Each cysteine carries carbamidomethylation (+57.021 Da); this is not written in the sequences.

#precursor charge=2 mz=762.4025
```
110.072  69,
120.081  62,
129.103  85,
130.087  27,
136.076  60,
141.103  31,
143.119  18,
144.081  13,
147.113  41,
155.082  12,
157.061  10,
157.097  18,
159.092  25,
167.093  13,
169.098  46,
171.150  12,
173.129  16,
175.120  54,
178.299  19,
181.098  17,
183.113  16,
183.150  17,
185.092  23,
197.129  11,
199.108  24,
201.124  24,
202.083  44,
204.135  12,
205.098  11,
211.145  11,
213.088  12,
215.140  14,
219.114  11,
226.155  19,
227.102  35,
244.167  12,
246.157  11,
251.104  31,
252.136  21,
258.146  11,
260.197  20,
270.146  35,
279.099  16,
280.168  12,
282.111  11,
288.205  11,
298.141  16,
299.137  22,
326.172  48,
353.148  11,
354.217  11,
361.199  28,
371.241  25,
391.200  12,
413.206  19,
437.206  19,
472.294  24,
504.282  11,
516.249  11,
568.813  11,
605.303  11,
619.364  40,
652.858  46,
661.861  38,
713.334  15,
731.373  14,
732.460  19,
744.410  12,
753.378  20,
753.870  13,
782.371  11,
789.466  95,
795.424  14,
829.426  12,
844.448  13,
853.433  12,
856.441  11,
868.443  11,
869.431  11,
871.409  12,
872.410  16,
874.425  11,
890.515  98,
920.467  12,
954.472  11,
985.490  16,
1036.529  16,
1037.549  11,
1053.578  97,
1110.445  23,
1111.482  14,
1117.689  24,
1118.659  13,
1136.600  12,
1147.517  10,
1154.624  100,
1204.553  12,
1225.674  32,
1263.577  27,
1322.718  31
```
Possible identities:
- SNPATYTGIFTPVR: 0.90
Modifications: none
Formula: C69H106N18O21
Monoisotopic mass: 1522.7780 Da
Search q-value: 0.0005
Measured neutral mass: 1522.790 Da
Order not shown by the fragments: S1-N2, G8-I9, P12-V13
Assigned peaks: {"Imm-F": 120.081, "Imm-Y": 136.076, "int. PA-CO": 141.103, "int. PA": 169.098, "y1": 175.120, "int. TP-H2O": 181.098, "int. PV": 197.129, "int. TP": 199.108, "b2": 202.083, "int. PAT-H2O": 252.136, "int. PAT": 270.146, "b3-NH3": 282.111, "b3": 299.137, "b4-NH3": 353.148, "y3-NH3": 354.217, "y3": 371.241, "int. ATYT": 437.206, "y4": 472.294, "y10-H2O++": 568.813, "y5": 619.364, "y12-H2O++": 652.858, "y12++": 661.861, "y7": 789.466, "y8": 890.515, "y9": 1053.578, "y10": 1154.624, "y11": 1225.674, "y12": 1322.718}

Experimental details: Proteolysis: trypsin. Acquisition: HCD on Orbitrap Fusion Lumos.